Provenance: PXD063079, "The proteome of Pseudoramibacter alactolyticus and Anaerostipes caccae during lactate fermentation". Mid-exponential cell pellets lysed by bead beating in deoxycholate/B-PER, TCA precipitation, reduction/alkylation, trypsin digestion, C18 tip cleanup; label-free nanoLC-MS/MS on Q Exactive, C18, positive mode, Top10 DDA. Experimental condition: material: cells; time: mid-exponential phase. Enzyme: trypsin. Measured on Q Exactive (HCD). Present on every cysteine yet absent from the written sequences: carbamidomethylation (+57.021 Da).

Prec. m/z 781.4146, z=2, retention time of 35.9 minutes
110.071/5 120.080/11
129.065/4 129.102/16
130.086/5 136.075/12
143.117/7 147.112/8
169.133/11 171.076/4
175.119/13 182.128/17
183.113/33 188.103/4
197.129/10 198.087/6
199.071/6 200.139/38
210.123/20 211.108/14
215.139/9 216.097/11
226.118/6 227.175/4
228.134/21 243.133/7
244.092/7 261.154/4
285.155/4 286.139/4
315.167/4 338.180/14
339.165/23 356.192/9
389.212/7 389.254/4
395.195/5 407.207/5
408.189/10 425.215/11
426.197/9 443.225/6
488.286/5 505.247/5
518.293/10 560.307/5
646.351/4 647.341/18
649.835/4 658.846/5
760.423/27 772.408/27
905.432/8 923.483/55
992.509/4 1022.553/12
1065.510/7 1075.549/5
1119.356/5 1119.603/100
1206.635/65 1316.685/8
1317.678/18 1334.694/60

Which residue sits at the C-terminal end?
It is arginine (R).

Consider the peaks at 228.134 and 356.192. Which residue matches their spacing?
Subtraction gives 128.058, which matches the residue mass of glutamine (Q) (128.059).

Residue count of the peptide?
13 residues.

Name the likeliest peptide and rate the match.
QVQSPVYLEETIR
Confidence: 0.99
Not ruled out: none

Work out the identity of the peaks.
imm. Y (136.075), PV-CO internal (169.133), y(1) (175.119), QS-CO internal (188.103), PV internal (197.129), QS-H2O internal (198.087), a(2) (200.139), b(2)-H2O (210.123), b(2)-NH3 (211.108), TI internal (215.139), QS internal (216.097), b(2) (228.134), LE internal (243.133), VQS internal (315.167), b(3)-H2O (338.180), b(3)-NH3 (339.165), b(3) (356.192), y(3) (389.254), b(4)-H2O (425.215), b(4)-NH3 (426.197), b(4) (443.225), y(4) (518.293), y(9)^2+ (560.307), y(5) (647.341), y(11)-H2O^2+ (658.846), y(6) (760.423), precursor-H2O^2+ (772.408), y(7) (923.483), y(8) (1022.553), y(9) (1119.603), y(10) (1206.635), y(11)-H2O (1316.685), y(11)-NH3 (1317.678), y(11) (1334.694)

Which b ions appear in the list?
b2, b3 and b4.

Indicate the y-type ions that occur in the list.
y1, y3, y4, y5, y6, y7, y8, y9, y10 and y11.